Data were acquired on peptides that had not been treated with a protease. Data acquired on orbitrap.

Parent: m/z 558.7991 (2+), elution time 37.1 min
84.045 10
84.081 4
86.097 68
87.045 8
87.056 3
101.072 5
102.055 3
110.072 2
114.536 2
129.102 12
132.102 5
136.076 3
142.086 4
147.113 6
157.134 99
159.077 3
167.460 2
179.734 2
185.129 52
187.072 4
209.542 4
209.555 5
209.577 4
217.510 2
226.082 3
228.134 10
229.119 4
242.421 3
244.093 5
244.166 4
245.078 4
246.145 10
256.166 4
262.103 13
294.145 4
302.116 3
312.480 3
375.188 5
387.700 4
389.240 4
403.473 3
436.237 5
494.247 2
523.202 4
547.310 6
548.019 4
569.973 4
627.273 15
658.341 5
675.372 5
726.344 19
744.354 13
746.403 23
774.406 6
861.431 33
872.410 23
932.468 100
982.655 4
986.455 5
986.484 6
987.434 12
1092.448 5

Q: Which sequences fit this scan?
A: AIADAQSAIEK - 99%

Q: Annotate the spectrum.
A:
y1	147.113
y3	389.240
y5	547.310
y6	675.372
y7	746.403
y8	861.431
y9	932.468
b2	185.129
b3	256.166
y1-H2O	129.102
y6-NH3	658.341
a2	157.134
SA internal	159.077
AD internal	187.072
Imm-E-H2O	84.045
Imm-K-NH3	84.081
Imm-L/I	86.097
Imm-Q	101.072
Imm-E	102.055

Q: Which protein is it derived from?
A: Son of sevenless homolog 1 (SOS1, Q07889), residues 86 to 96 (not unique: other genes encoding it, 1).

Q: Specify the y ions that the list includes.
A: y1, y3, y5, y6, y7, y8 and y9.